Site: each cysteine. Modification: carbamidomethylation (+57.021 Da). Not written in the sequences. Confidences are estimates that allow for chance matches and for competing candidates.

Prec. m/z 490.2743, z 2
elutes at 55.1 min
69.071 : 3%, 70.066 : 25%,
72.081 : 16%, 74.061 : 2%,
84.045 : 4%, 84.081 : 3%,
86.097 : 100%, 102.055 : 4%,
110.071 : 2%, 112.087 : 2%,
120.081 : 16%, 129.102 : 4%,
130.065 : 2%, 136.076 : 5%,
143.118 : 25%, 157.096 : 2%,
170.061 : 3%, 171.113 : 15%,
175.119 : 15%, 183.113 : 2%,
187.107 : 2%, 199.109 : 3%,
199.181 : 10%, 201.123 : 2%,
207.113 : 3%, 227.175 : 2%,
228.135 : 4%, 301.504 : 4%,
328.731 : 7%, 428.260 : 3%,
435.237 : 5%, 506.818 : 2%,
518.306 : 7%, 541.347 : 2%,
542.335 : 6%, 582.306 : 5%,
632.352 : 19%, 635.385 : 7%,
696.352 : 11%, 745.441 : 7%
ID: GLINFLM(ox)R - 0.90 / GLINYLMR - 0.05
Modified residues: oxidation on M7
Calculated mass: 978.5321 Da
Cleavages seen: 5 of 7
Order not shown by the fragments: G1-L2, L6-M7
Marked peaks (best match): y1 175.119, y3 435.237, y4 582.306, y5 696.352, b2 171.113, y4-CH4SO 518.306, y5-CH4SO 632.352, y6-CH4SO 745.441, a2 143.118, int LI-CO 199.181, int LI 227.175, int IN 228.135, immonium L/I 86.097, immonium R-NH3 112.087, immonium F 120.081

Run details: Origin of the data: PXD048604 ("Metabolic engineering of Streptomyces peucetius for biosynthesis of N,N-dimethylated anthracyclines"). The material is from Streptomyces peucetius subsp. caesius. Protein cleavage by trypsin. Spectra were recorded on Q Exactive HF using HCD fragmentation.